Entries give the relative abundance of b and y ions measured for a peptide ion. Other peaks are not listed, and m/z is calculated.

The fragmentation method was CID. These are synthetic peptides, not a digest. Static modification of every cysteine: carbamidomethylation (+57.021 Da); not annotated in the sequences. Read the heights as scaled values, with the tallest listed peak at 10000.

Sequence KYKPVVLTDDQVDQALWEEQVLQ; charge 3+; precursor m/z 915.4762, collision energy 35
259.160 [36] [b4++]
260.160 [63] [y2]
292.166 [53] [b2]
358.229 [181] [b6++]
359.229 [82] [y3]
420.261 [116] [b3]
465.295 [256] [b8++]
487.287 [494] [y4]
517.313 [143] [b4]
580.322 [357] [b10++]
616.330 [410] [y5]
616.382 [410] [b5]
644.351 [612] [b11++]
693.885 [1959] [b12++]
715.450 [758] [b6]
745.373 [476] [y6]
751.398 [1516] [b13++]
815.428 [1520] [b14++]
850.946 [969] [b15++]
907.488 [1056] [b16++]
929.582 [550] [b8]
931.452 [646] [y7]
1000.528 [1343] [b17++]
1044.536 [652] [y8]
1044.609 [652] [b9]
1115.573 [677] [y9]
1129.571 [549] [b19++]
1159.636 [628] [b10]
1193.600 [2678] [b20++]
1227.132 [179] [y21++]
1243.134 [9116] [b21++]
1243.632 [9116] [y10]
1287.694 [94] [b11]
1299.676 [10000] [b22++]
1308.663 [550] [y22++]
1358.659 [573] [y11]
1457.727 [249] [y12]
1501.790 [149] [b13]
1585.786 [149] [y13]
1700.813 [116] [y14]
1700.885 [116] [b15]
1815.840 [55] [y15]

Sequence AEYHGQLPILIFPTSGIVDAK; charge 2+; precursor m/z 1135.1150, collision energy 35
333.177 [89] [y3]
364.150 [12] [b3]
432.245 [442] [y4]
501.209 [975] [b4]
517.779 [25] [y10++]
545.329 [198] [y5]
558.231 [533] [b5]
561.801 [29] [b10++]
574.322 [173] [y11++]
602.351 [452] [y6]
618.343 [142] [b11++]
630.864 [49] [y12++]
686.289 [3228] [b6]
687.406 [2383] [y13++]
689.383 [552] [y7]
740.403 [71] [b13++]
790.430 [617] [y8]
792.474 [116] [y15++]
799.373 [10000] [b7]
834.443 [114] [b15++]
856.503 [36] [y16++]
887.483 [7241] [y9]
896.426 [301] [b8]
969.030 [11] [b18++]
1009.510 [2507] [b9]
1026.544 [502] [b19++]
1034.552 [9004] [y10]
1099.596 [250] [y20++]
1122.594 [1476] [b10]
1147.636 [1533] [y11]
1235.678 [6216] [b11]
1260.720 [2343] [y12]
1373.804 [187] [y13]
1382.747 [3718] [b12]
1470.857 [8589] [y14]
1479.799 [37] [b13]
1580.847 [77] [b14]
1583.941 [1403] [y15]
1667.879 [79] [b15]
1711.999 [123] [y16]
1724.901 [33] [b16]
1769.021 [673] [y17]
1837.985 [225] [b17]
1937.053 [92] [b18]

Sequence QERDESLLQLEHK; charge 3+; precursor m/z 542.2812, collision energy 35
207.111 [289] [y3++]
207.608 [289] [b3++]
258.108 [397] [b2]
263.653 [193] [y4++]
265.122 [214] [b4++]
284.172 [2786] [y2]
327.682 [936] [y5++]
373.159 [1158] [b6++]
384.224 [4548] [y6++]
413.214 [2512] [y3]
414.210 [1635] [b3]
429.701 [2402] [b7++]
440.766 [1324] [y7++]
484.282 [2947] [y8++]
486.243 [2424] [b8++]
526.298 [9805] [y4]
529.237 [1517] [b4]
548.803 [363] [y9++]
550.273 [831] [b9++]
606.317 [1289] [y10++]
606.815 [1289] [b10++]
654.357 [10000] [y5]
658.279 [2104] [b5]
671.336 [1375] [b11++]
684.367 [1302] [y11++]
739.865 [4407] [b12++]
745.311 [3911] [b6]
748.889 [3906] [y12++]
767.441 [6191] [y6]
858.395 [8159] [b7]
880.525 [629] [y7]
967.557 [150] [y8]
971.479 [1974] [b8]
1096.600 [96] [y9]
1099.538 [316] [b9]
1211.627 [51] [y10]
1341.664 [245] [b11]

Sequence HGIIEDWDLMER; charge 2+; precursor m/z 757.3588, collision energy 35
304.162 [269] [y2]
308.172 [2822] [b3]
421.256 [2166] [b4]
425.200 [112] [y6++]
426.206 [64] [b7++]
435.202 [537] [y3]
483.719 [123] [b8++]
540.261 [87] [b9++]
547.235 [225] [y8++]
548.286 [6143] [y4]
550.298 [1670] [b5]
603.777 [211] [y9++]
660.319 [523] [y10++]
663.313 [1354] [y5]
665.325 [4653] [b6]
670.303 [180] [b11++]
688.829 [113] [y11++]
849.392 [6260] [y6]
851.405 [880] [b7]
964.419 [3928] [y7]
966.432 [4766] [b8]
1079.516 [774] [b9]
1093.462 [7041] [y8]
1206.546 [10000] [y9]
1210.556 [605] [b10]
1319.630 [4519] [y10]
1339.599 [762] [b11]
1376.651 [4731] [y11]

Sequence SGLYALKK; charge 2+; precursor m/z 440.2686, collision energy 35
145.061 [307] [b2]
147.113 [947] [y1]
230.168 [262] [y4++]
258.145 [2291] [b3]
275.208 [661] [y2]
311.700 [174] [y5++]
367.216 [40] [b7++]
368.242 [3726] [y6++]
388.292 [1199] [y3]
396.753 [2502] [y7++]
421.208 [605] [b4]
459.329 [4866] [y4]
492.245 [1219] [b5]
605.329 [1895] [b6]
622.392 [10000] [y5]
733.424 [591] [b7]
735.476 [1421] [y6]
792.498 [367] [y7]

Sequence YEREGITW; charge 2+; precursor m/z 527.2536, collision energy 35
205.097 [3882] [y1]
293.113 [922] [b2]
306.145 [6089] [y2]
318.143 [8] [b5++]
374.685 [18] [b6++]
381.201 [4] [y6++]
419.229 [93] [y3]
425.209 [630] [b7++]
445.722 [25] [y7++]
449.214 [979] [b3]
476.250 [225] [y4]
578.257 [399] [b4]
605.293 [438] [y5]
635.278 [278] [b5]
748.362 [8530] [b6]
761.394 [2378] [y6]
849.410 [10000] [b7]
890.437 [169] [y7]

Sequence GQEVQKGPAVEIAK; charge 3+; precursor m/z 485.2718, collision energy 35
147.113 [21] [y1]
166.121 [3] [y3++]
186.087 [1726] [b2]
218.150 [60] [y2]
230.642 [6] [y4++]
280.176 [66] [y5++]
315.130 [766] [b3]
331.234 [98] [y3]
335.680 [49] [b6++]
364.190 [1884] [b7++]
364.221 [1884] [y7++]
392.732 [546] [y8++]
412.717 [142] [b8++]
414.198 [453] [b4]
448.235 [258] [b9++]
456.779 [362] [y9++]
460.277 [486] [y4]
497.769 [74] [b10++]
520.809 [2004] [y10++]
542.257 [136] [b5]
559.345 [399] [y5]
562.291 [76] [b11++]
570.343 [2937] [y11++]
630.382 [372] [y6]
634.864 [10000] [y12++]
654.351 [147] [b13++]
670.352 [153] [b6]
727.373 [1279] [b7]
727.435 [1279] [y7]
784.456 [209] [y8]
824.426 [15] [b8]
895.463 [6] [b9]
912.551 [28] [y9]
1040.610 [6] [y10]
1123.574 [6] [b11]

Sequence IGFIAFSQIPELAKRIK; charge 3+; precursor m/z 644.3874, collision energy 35
260.197 [20] [y2]
272.700 [5] [y4++]
318.181 [1003] [b3]
364.761 [24] [y6++]
416.298 [49] [y3]
429.282 [42] [y7++]
431.265 [435] [b4]
477.808 [601] [y8++]
502.302 [645] [b5]
534.350 [273] [y9++]
544.393 [43] [y4]
598.380 [303] [y10++]
615.430 [60] [y5]
649.371 [47] [b6]
715.430 [6392] [y12++]
728.514 [74] [y6]
736.403 [51] [b7]
750.948 [10000] [y13++]
758.432 [14] [b14++]
807.490 [4294] [y14++]
836.483 [41] [b15++]
857.557 [11] [y7]
864.461 [72] [b8]
881.025 [1931] [y15++]
893.025 [64] [b16++]
909.535 [2856] [y16++]
954.609 [316] [y8]
977.545 [85] [b9]
1067.693 [24] [y9]
1074.598 [3] [b10]
1203.641 [6] [b11]

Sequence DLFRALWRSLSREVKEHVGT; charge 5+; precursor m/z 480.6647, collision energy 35
177.087 [18] [y2]
207.111 [2] [y4++]
224.122 [2] [y6+++]
229.118 [168] [b2]
266.648 [23] [b4++]
276.155 [20] [y3]
300.159 [3] [y8+++]
302.166 [19] [b5++]
335.680 [28] [y6++]
352.193 [5] [y9+++]
353.535 [5] [b8+++]
358.708 [28] [b6++]
376.187 [32] [b3]
381.204 [8] [y10+++]
382.545 [6] [b9+++]
413.214 [17] [y4]
418.898 [4] [y11+++]
447.909 [24] [y12+++]
449.735 [65] [y8++]
451.748 [14] [b7++]
499.943 [316] [y13+++]
501.284 [23] [b12+++]
529.798 [28] [b8++]
532.288 [1036] [b4]
542.257 [237] [y5]
544.299 [10000] [b13+++]
571.302 [3184] [y10++]
599.664 [84] [y15+++]
603.325 [73] [b5]
620.020 [23] [b15+++]
623.343 [183] [y16+++]
627.844 [32] [y11++]
670.352 [24] [y6]
671.360 [17] [y12++]
673.372 [8] [b11++]
675.376 [4] [y17+++]
708.720 [28] [b17+++]
716.409 [15] [b6]
724.399 [4] [y18+++]
749.410 [4] [y13++]
751.423 [42] [b12++]
762.094 [2] [y19+++]
769.420 [3] [y7]
815.944 [1] [b13++]
842.450 [6] [y14++]
865.478 [1] [b14++]
898.463 [1] [y8]
934.510 [1] [y16++]
1054.564 [1] [y9]